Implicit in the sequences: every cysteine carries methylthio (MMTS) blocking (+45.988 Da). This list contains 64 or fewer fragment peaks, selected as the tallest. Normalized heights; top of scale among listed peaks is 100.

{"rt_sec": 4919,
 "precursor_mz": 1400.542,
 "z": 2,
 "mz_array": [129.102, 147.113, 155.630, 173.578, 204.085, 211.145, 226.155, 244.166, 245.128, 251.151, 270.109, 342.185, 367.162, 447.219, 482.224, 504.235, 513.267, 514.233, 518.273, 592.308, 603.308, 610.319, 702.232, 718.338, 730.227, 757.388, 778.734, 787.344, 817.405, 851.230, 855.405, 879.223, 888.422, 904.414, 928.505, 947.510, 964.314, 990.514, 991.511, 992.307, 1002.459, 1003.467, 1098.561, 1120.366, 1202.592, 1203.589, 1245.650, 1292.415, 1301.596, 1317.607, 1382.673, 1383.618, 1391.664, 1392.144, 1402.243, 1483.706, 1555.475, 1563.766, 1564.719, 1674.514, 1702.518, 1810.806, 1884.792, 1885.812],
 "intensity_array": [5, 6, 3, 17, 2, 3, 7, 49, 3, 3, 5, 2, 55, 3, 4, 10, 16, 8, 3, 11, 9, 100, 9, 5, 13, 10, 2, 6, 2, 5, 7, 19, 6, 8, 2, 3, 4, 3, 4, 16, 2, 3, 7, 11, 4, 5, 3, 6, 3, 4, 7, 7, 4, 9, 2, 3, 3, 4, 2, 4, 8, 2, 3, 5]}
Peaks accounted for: 129.10 y1-18, 147.11 y1, 211.15 internal PI, 226.16 y2-18, 244.17 y2, 245.13 internal FP, 270.11 internal PGD, 342.19 internal PIM, 367.16 internal PPGD, 513.27 y5, 592.31 y6-18, 610.32 y6, 702.23 a6, 730.23 b6, 757.39 y7, 851.23 a7, 879.22 b7, 888.42 y8, 964.31 a8, 992.31 b8, 1098.56 y10, 1120.37 b9, 1292.42 b11, 1702.52 b14
Proposed sequence: AQCDEHCIQGDNCFPIMFPPGDPK
ID confidence: confident
Lower-ranked matches: n/a
Formula: C117H174N30O36S7; From protein: Lactoperoxidase (Lpo, Q5SW46); Species: Mus musculus; Precursor neutral mass: 2799.069 Da

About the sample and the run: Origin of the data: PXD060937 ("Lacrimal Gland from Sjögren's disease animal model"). The sample analysed here came from Mus musculus. The study compares the lacrimal gland proteome of a mouse model of Sjögren's disease and aqueous-deficient dry eye with wild-type control mice. Lacrimal glands from 38-week-old male NOD-derived NOR/LtJ mice and age- and sex-matched BALB/c controls were analysed by label-free quantitative proteomics. Experimental condition: material: lacrimal gland; strain: NOR/LtJ (NOD-derived); health: Sjögren's disease model (dry eye); time: 38 weeks of age; extract: urea lysate, S-Trap tryptic digest. Protease used: trypsin. Note that the data were acquired on Orbitrap Fusion ETD with HCD fragmentation.